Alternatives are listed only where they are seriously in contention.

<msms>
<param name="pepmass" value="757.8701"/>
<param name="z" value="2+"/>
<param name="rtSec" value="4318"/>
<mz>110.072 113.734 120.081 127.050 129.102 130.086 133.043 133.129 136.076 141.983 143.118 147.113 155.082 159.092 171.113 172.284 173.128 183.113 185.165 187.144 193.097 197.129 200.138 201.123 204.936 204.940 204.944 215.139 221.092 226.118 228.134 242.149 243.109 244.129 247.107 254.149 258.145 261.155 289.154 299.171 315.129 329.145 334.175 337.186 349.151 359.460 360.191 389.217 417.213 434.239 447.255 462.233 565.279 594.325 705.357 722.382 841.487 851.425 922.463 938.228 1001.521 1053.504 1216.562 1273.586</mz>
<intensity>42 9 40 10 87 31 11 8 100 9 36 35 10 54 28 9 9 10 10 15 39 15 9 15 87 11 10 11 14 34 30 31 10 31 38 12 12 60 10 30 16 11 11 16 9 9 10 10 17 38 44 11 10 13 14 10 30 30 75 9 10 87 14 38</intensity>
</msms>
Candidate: AGLGYMAEQFSVNK
Conf.: 0.99
Chemical formula: C67H103N17O21S | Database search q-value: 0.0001 | Measured neutral mass: 1513.726 Da
Ions assigned:
136.076 Imm-Y
129.102 y(1)-H2O
1053.504 y(9)
922.463 y(8)
261.155 y(2)
447.255 y(4)
120.081 Imm-F
193.097 int GY-CO
434.239 a(5)
1273.586 y(11)
143.118 int GL-CO
147.113 y(1)
242.149 b(3)
244.129 y(2)-NH3
130.086 y(1)-NH3
228.134 int GLG
851.425 y(7)
299.171 b(4)
171.113 int GL
417.213 y(7)-H2O^2
705.357 y(6)-NH3
221.092 int GY
1216.562 y(10)
594.325 y(5)
329.145 int AEQ
462.233 b(5)
334.175 int LGY
722.382 y(6)

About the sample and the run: The digest was prepared with trypsin. These spectra were measured on Q Exactive.